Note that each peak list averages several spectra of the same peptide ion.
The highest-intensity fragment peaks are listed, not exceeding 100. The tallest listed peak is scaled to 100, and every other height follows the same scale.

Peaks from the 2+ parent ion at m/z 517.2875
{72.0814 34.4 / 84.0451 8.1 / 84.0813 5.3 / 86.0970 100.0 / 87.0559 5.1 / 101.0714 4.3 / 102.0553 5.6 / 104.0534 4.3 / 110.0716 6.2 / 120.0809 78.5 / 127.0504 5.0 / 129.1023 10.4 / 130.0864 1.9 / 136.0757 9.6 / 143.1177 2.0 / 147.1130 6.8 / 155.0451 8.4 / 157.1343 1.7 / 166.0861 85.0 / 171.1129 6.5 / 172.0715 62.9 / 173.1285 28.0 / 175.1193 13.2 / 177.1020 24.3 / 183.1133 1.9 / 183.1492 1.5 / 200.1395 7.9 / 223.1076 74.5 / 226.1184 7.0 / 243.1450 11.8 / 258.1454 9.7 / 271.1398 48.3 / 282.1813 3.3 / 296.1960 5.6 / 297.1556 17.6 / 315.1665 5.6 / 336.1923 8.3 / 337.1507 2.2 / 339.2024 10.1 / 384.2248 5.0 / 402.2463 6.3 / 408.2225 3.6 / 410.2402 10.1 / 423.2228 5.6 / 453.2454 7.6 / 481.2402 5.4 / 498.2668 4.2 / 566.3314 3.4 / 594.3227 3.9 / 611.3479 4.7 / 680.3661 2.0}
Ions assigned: 166.09 = y1 +F | 223.11 = y2 +G | 336.19 = y3 +L | 423.22 = y4 +S | 172.07 = b2 +GN | 271.14 = b3 +V | 384.22 = b4 +I | 498.27 = b5 +N | 611.35 = b6 +L | 155.05 = b2-NH3 | 481.24 = b5-NH3 | 594.32 = b6-NH3 | 680.37 = b7-H2O | 243.15 = a3 | 143.12 = internal-LG-CO | 171.11 = internal-LG | 258.15 = internal-SLG | 297.16 = internal-NLS-H2O | 315.17 = internal-NLS | 72.08 = Imm-V | 86.10 = Imm-L/I | 87.06 = Imm-N | 120.08 = Imm-F
ID: GNVINLSLGF
Confidence: 0.99
Modified residues: none; Formula: C47H76N12O14; Monoisotopic mass: 1032.5604 Da; Share of listed intensity explained: 74%; Bond coverage: 8 of 9; Protein: Large ribosomal subunit protein uL6 (rplF, P0AG55); Location: 100-109

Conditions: This sample is of Escherichia coli origin. The method of fragmentation was HCD.